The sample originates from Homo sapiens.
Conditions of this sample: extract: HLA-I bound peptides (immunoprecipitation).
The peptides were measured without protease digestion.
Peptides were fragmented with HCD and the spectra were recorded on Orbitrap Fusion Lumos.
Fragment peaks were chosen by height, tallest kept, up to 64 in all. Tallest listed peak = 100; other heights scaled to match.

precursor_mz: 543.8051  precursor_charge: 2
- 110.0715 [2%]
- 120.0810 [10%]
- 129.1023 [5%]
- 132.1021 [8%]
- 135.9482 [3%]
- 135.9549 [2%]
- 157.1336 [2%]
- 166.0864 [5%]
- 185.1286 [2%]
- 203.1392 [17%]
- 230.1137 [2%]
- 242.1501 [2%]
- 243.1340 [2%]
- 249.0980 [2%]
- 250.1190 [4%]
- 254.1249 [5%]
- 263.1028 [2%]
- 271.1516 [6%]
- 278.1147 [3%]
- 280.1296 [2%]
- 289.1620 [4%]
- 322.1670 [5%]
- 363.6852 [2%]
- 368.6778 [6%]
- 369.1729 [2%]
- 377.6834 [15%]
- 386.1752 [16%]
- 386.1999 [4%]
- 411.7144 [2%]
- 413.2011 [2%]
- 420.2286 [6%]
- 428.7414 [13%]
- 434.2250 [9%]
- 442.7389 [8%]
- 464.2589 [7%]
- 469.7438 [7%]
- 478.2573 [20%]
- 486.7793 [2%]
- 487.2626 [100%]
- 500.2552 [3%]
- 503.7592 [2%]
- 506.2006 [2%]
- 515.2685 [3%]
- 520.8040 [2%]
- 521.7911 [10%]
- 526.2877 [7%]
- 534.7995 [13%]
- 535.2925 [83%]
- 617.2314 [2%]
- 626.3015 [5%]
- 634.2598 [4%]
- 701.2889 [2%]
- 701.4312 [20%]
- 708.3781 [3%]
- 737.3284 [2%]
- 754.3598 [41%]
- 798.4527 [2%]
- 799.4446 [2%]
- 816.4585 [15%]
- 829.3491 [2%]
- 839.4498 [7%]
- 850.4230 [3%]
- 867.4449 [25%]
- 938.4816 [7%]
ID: NRDRTQIAL
Confidence in the match: 95%
Modified residues: none
Calculated mass: 1085.5942 Da
Mass error: +1.4 ppm
Matched intensity: 58%
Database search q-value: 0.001
Source protein: Actin-related protein 2/3 complex subunit 1A (ARPC1A, Q92747)
Location: 17-25
Taxon: Homo sapiens
Peak identities:
- 110.0715 [2%] ?
- 120.0810 [10%] ?
- 129.1023 [5%] ?
- 132.1021 [8%] y_1
- 135.9482 [3%] ?
- 135.9549 [2%] ?
- 157.1336 [2%] ?
- 166.0864 [5%] ?
- 185.1286 [2%] y_2-H2O
- 203.1392 [17%] y_2
- 230.1137 [2%] TQ internal
- 242.1501 [2%] QI internal
- 243.1340 [2%] ?
- 249.0980 [2%] ?
- 250.1190 [4%] ?
- 254.1249 [5%] b_2-NH3
- 263.1028 [2%] ?
- 271.1516 [6%] b_2
- 278.1147 [3%] ?
- 280.1296 [2%] ?
- 289.1620 [4%] ?
- 322.1670 [5%] b_5++
- 363.6852 [2%] ?
- 368.6778 [6%] ?
- 369.1729 [2%] ?
- 377.6834 [15%] b_6-NH3++
- 386.1752 [16%] b_3
- 386.1999 [4%] b_6++
- 411.7144 [2%] ?
- 413.2011 [2%] ?
- 420.2286 [6%] ?
- 428.7414 [13%] ?
- 434.2250 [9%] b_7-NH3++
- 442.7389 [8%] b_7++
- 464.2589 [7%] ?
- 469.7438 [7%] b_8-NH3++
- 478.2573 [20%] b_8++
- 486.7793 [2%] y_8++
- 487.2626 [100%] ?
- 500.2552 [3%] ?
- 503.7592 [2%] ?
- 506.2006 [2%] ?
- 515.2685 [3%] ?
- 520.8040 [2%] ?
- 521.7911 [10%] ?
- 526.2877 [7%] ?
- 534.7995 [13%] p-H2O++
- 535.2925 [83%] p-NH3++
- 617.2314 [2%] ?
- 626.3015 [5%] b_5-NH3
- 634.2598 [4%] ?
- 701.2889 [2%] ?
- 701.4312 [20%] y_6
- 708.3781 [3%] ?
- 737.3284 [2%] ?
- 754.3598 [41%] b_6-NH3
- 798.4527 [2%] y_7-H2O
- 799.4446 [2%] ?
- 816.4585 [15%] y_7
- 829.3491 [2%] ?
- 839.4498 [7%] ?
- 850.4230 [3%] ?
- 867.4449 [25%] b_7-NH3
- 938.4816 [7%] b_8-NH3